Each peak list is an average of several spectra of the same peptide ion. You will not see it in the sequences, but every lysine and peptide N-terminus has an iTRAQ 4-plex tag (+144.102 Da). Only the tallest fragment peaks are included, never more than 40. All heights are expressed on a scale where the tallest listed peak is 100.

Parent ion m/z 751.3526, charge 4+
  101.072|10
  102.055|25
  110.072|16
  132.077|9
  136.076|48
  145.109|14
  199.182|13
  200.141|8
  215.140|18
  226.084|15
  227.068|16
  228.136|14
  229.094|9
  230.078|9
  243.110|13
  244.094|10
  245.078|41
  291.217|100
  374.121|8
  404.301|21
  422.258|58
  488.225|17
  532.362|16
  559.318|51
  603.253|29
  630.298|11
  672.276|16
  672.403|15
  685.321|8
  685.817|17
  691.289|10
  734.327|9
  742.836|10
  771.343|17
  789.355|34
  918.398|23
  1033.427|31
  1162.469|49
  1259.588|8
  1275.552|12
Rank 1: NNDDSVEDELLLNQNDDDQLHMK (very high)
Formula: C117[13C]6H196N34[15N]2O49S
Monoisotopic mass: 3001.3815 Da
Explained intensity: 80%
Cleavages seen: 12 of 22
Residues whose order the peaks leave open: N1-D3, S5-V6, L11-Q14, N15-Q19
Peak annotations: 291.217 = y1 | 422.258 = y2 | 559.318 = y3 | 672.403 = y4 | 1259.588 = y9 | 630.298 = y9(2+) | 488.225 = b3 | 603.253 = b4 | 789.355 = b6 | 918.398 = b7 | 1033.427 = b8 | 1162.469 = b9 | 1275.552 = b10 | 685.321 = y10-18(2+) | 685.817 = y10-17(2+) | 742.836 = y11-17(2+) | 672.276 = b5-18 | 771.343 = b6-18 | 200.141 = internal LN-28 | 227.068 = internal ED-18 | 228.136 = internal LN | 230.078 = internal ND | 243.110 = internal NQ | 244.094 = internal DQ | 245.078 = internal ED | 374.121 = internal EDE | 101.072 = Imm-Q | 102.055 = Imm-E | 110.072 = Imm-H | 145.109 = intact tag

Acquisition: This sample is of Plasmodium falciparum origin. Fragmentation method: HCD.